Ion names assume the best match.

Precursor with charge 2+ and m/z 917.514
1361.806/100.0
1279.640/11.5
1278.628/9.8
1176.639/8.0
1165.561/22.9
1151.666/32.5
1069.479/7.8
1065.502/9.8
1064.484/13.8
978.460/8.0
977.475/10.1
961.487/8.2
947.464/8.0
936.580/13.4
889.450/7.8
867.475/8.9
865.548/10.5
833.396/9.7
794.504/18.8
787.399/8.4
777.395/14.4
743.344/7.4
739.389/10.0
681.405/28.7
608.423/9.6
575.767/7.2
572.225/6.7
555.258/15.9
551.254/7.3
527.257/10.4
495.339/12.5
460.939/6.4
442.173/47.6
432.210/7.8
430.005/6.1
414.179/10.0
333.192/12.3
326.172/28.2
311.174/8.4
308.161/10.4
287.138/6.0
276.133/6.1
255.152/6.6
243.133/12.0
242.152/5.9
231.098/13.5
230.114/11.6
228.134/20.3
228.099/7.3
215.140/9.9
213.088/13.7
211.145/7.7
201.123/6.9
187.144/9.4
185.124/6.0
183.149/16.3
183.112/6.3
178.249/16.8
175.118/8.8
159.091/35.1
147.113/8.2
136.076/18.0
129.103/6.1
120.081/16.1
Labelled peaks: 495.34 (y4) | 608.42 (y5) | 794.50 (y6) | 865.55 (y7) | 936.58 (y8) | 1151.67 (y10) | 1361.81 (y12) | 681.41 (y12++) | 231.10 (b2) | 213.09 (b2-H2O) | 326.17 (b3-H2O) | 287.14 (internal SQA) | 159.09 (W immonium)
Candidate peptides:
1. ETLEPLSQAAWLLQVK[Label:13C(6)15N(2)] (almost certain, 99%)
Bond coverage: 8 of 15
Protein: Unconventional myosin-Vc (MYO5C, Q9NQX4)
Position in protein: 1629-1644
Species: Homo sapiens
Neutral mass: 1833.013 Da

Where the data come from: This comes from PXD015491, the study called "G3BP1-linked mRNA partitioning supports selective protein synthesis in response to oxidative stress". Sample source (organism): Homo sapiens. Sample conditions: strain: PC-3; material: cells; extract: streptavidin pull-down of APEX-biotinylated proteins; silac mix: light empty-vector APEX control and heavy APEX-G3BP1. Proteolysis: trypsin. Acquisition details: instrument Orbitrap Fusion Lumos, fragmentation HCD.